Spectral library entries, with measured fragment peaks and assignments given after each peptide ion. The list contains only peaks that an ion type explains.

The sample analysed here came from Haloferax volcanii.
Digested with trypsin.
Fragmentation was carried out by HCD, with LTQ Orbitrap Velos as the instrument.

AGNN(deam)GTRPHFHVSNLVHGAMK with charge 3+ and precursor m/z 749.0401
101.07,41 [a2]
104.05,45 [M immonium]
110.07,999 [H immonium]
120.08,154 [F immonium]
129.07,83 [b2]
129.10,124 [y1-H2O]
130.09,128 [y1-NH3]
147.11,161 [y1]
167.09,44 [int HG-CO]
172.07,33 [int GN]
195.09,155 [int HG]
202.08,31 [int SN]
209.14,90 [int HV-CO]
230.08,40 [int NN(deam)]
237.13,63 [int HV]
243.11,33 [b3]
257.14,39 [int HF-CO]
266.12,101 [int HGA]
278.15,122 [y2]
285.13,38 [int HF]
315.16,38 [int SNL]
349.19,38 [y3]
397.17,71 [int HGAM]
406.21,210 [y4]
414.23,56 [int VSNL]
453.72,62 [b9^2]
543.27,290 [y5]
595.78,83 [b11^2]
642.34,79 [y6]
645.31,50 [b12^2]
645.81,51 [b12^2 isotope]
672.30,62 [b7]
679.83,32 [b13-H2O^2]
688.82,31 [b13^2]
736.84,31 [b14-H2O^2]
737.34,64 [b14-NH3^2]
745.85,137 [b14^2]
793.89,36 [b15-NH3^2]
802.39,107 [b15^2]
851.93,49 [b16^2]
852.43,76 [y8-NH3]
878.42,62 [a9]
906.42,119 [b9]
920.45,30 [b17^2]
944.50,47 [y17^2]
956.50,168 [y9]
1025.49,158 [a10]
1053.48,158 [b10]
ID confidence: 0.95

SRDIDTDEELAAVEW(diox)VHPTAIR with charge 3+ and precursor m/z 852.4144
102.05,199 [E immonium]
110.07,382 [H immonium]
157.13,49 [int LA-CO]
175.12,229 [y1]
185.13,74 [int LA]
217.08,50 [int DT]
237.13,59 [int VH]
270.14,50 [int PTA]
338.69,42 [y6-H2O^2]
342.22,49 [y3-NH3]
347.70,133 [y6^2]
460.29,43 [y4]
466.70,71 [b8^2]
531.22,155 [b9^2]
539.33,42 [y5-H2O]
540.31,104 [y5-NH3]
557.34,999 [y5]
587.28,228 [b5]
587.77,77 [b10^2]
623.28,65 [b11^2]
688.33,89 [b6]
694.40,467 [y6]
793.47,701 [y7]
803.35,316 [b7]
932.40,344 [b8]
993.52,121 [y8-H2O]
1033.45,150 [a9]
1061.44,825 [b9]
1122.57,108 [y9-H2O]
1140.59,107 [y9]
1221.64,65 [y10-H2O]
1239.63,47 [y10]
1245.56,133 [b11]
1288.60,116 [a12]
1292.68,77 [y11-H2O]
1310.69,54 [y11]
1316.60,235 [b12]
1544.72,97 [b14]
ID confidence: 0.90

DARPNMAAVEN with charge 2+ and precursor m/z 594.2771
102.05,102 [E immonium]
104.05,52 [M immonium]
112.09,16 [R-NH3 immonium]
116.03,19 [y1-NH3]
133.06,575 [y1]
143.12,65 [int AV-CO]
171.11,41 [int AV]
184.11,13 [int PN-CO]
201.12,109 [int VE-CO]
212.10,62 [int PN]
229.12,96 [int VE]
242.15,13 [int AAV]
244.09,435 [y2-H2O]
262.10,67 [y2]
277.64,24 [b5^2]
315.18,20 [a3]
326.14,27 [b3-NH3]
343.17,148 [b3]
378.68,62 [b7^2]
414.18,49 [int PNMA]
537.24,27 [b5-NH3]
554.27,209 [b5]
657.31,126 [a6]
668.28,36 [b6-NH3]
685.31,326 [b6]
728.35,235 [a7]
739.32,45 [b7-NH3]
756.35,353 [b7]
799.39,836 [a8]
810.35,38 [b8-NH3]
827.38,999 [b8]
898.46,841 [a9]
926.45,201 [b9]
1027.50,304 [a10]
1055.50,92 [b10]
ID confidence: 0.99

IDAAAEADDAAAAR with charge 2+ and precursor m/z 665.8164
102.05,18 [E immonium]
112.09,25 [R-NH3 immonium]
115.09,125 [int AA-CO]
143.08,208 [int AA]
157.11,17 [y1-H2O]
158.09,51 [y1-NH3]
159.08,89 [int DA-CO]
173.09,52 [int AE-CO]
175.12,274 [y1]
187.07,202 [int DA]
201.09,127 [int AE]
201.12,256 [a2]
214.12,105 [int AAA]
229.12,999 [b2]
246.16,68 [y2]
258.11,371 [int DAA]
272.12,82 [int AAE]
272.16,25 [a3]
282.14,17 [b3-H2O]
285.16,17 [int AAAA]
298.10,20 [int EAD-H2O]
300.15,671 [b3]
302.10,78 [int ADD]
316.11,19 [int EAD]
317.19,86 [y3]
329.15,221 [int DAAA]
343.20,48 [a4]
371.19,98 [b4]
373.14,81 [int ADDA]
387.15,44 [int AEAD]
388.23,101 [y4]
431.14,26 [int EADD]
459.27,660 [y5]
556.28,15 [y6-H2O]
557.27,26 [y6-NH3]
574.30,437 [y6]
672.30,25 [y7-NH3]
689.32,314 [y7]
760.36,680 [y8]
871.39,111 [y9-H2O]
889.40,609 [y9]
942.43,22 [y10-H2O]
960.44,711 [y10]
1013.47,14 [y11-H2O]
1031.48,324 [y11]
1102.51,207 [y12]
1217.54,188 [y13]
ID confidence: 0.99